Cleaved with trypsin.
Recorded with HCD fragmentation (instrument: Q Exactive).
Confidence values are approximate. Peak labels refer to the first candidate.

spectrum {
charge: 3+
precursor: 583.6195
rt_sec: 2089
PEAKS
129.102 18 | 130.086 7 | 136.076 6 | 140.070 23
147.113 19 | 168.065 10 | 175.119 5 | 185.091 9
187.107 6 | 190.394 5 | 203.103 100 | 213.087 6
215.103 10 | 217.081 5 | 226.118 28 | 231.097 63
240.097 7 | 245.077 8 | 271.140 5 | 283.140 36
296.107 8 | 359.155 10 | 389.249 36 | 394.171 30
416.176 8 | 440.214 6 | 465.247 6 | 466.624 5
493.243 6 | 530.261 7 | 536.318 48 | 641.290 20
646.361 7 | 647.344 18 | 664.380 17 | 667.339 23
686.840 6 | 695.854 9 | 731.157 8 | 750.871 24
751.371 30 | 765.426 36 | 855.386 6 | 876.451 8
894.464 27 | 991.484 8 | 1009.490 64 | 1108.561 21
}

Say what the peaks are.
147.113 y1 +K, 389.249 y2 +K[+114.0429], 536.318 y3 +F, 664.380 y4 +Q, 765.426 y5 +T, 894.464 y6 +E, 1009.490 y7 +D, 1108.561 y8 +V, 667.339 y10²⁺ +PQ, 695.854 y11²⁺ +G, 231.097 b2 +TE, 359.155 b3 +Q, 416.176 b4 +G, 641.290 b6 +PQ, 855.386 b8 +VD, 129.102 y1-H2O, 130.086 y1-NH3, 646.361 y4-H2O, 647.344 y4-NH3, 876.451 y6-H2O, 991.484 y7-H2O, 686.840 y11-H2O²⁺, 750.871 y12-H2O²⁺, 751.371 y12-NH3²⁺, 213.087 b2-H2O, 203.103 a2, 187.107 internal-VD-CO, 215.103 internal-VD, 217.081 internal-DE-CO, 226.118 internal-PQ, 245.077 internal-DE, 283.140 internal-QGP, 440.214 internal-PQVD

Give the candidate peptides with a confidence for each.
- TEQGPQVDETQFK[+114.0429]K (confidence 0.99)

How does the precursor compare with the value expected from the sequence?
The computed m/z is 583.6198; the error is therefore -0.6 ppm.

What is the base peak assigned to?
m/z 203.103 is identified as a2, representing the first 2 residues (TE), charge 1+, minus CO.

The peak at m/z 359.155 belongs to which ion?
The ion b3 accounts for m/z 359.155: the first 3 residues (TEQ), charge 1+.